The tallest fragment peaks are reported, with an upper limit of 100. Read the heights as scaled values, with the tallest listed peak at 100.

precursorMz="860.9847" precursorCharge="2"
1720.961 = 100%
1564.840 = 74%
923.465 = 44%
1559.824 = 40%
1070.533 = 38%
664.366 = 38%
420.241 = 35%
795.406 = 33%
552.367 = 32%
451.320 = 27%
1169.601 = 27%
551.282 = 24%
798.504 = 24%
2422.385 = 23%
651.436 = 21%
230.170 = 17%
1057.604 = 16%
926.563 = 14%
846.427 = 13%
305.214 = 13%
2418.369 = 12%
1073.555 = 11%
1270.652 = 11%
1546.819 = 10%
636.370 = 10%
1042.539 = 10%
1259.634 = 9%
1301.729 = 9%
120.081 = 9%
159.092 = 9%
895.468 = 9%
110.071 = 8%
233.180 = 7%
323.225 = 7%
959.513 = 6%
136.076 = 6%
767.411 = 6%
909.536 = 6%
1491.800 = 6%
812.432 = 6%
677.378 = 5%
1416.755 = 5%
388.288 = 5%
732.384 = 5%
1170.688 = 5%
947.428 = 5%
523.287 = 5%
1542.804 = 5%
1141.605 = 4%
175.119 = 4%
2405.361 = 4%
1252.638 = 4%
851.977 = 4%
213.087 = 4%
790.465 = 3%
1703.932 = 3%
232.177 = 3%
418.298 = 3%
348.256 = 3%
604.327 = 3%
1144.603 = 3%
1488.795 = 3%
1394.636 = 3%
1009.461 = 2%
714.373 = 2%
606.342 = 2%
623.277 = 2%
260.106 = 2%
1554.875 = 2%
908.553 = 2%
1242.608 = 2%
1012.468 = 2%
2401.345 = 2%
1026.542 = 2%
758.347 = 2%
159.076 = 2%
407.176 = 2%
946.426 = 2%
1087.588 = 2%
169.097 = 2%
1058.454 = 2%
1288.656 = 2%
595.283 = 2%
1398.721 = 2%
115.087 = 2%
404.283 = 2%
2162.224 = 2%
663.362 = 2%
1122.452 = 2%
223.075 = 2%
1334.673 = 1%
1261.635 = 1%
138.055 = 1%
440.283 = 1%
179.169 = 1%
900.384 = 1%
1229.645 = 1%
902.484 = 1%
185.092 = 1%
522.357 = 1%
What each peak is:
| m/z | ion |
|---|---|
| 120.081 | immonium F |
| 260.106 | MQ internal |
| 305.214 | intact tag |
| 407.176 | MQF internal |
| 420.241 | b1 |
| 451.320 | y1 |
| 523.287 | a2 |
| 551.282 | b2 |
| 552.367 | y2 |
| 636.370 | a3 |
| 651.436 | y3 |
| 664.366 | b3 |
| 767.411 | a4 |
| 795.406 | b4 |
| 798.504 | y4 |
| 851.977 | p-H2O++ |
| 895.468 | a5 |
| 908.553 | y5-H2O |
| 909.536 | y5-NH3 |
| 923.465 | b5 |
| 926.563 | y5 |
| 1042.539 | a6 |
| 1057.604 | y6 |
| 1070.533 | b6 |
| 1141.605 | a7 |
| 1169.601 | b7 |
| 1170.688 | y7 |
| 1252.638 | b8-H2O |
| 1270.652 | b8 |
| 1301.729 | y8 |
| 1720.961 | p |
What it could be:
- (tmtpro)-DMLMQFVTK(tmtpro), secure, 99%
Precursor error: -0.0 ppm
Share of listed intensity explained: 60%
Bonds covered: 8 of 8
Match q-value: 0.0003
Protein: Dynamin-1 (Dnm1, P21575)
Organism: Rattus norvegicus
Precursor neutral mass: 1719.955 Da
Stretches of unproven order: none

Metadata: Sample species: Rattus norvegicus. The sample: material: hippocampus; time: young adult (8 weeks old at start); tmt mix: ethanol gavage and water gavage rats; fraction: 20. The peptides result from digestion with trypsin. Instrument of acquisition: Q Exactive HF.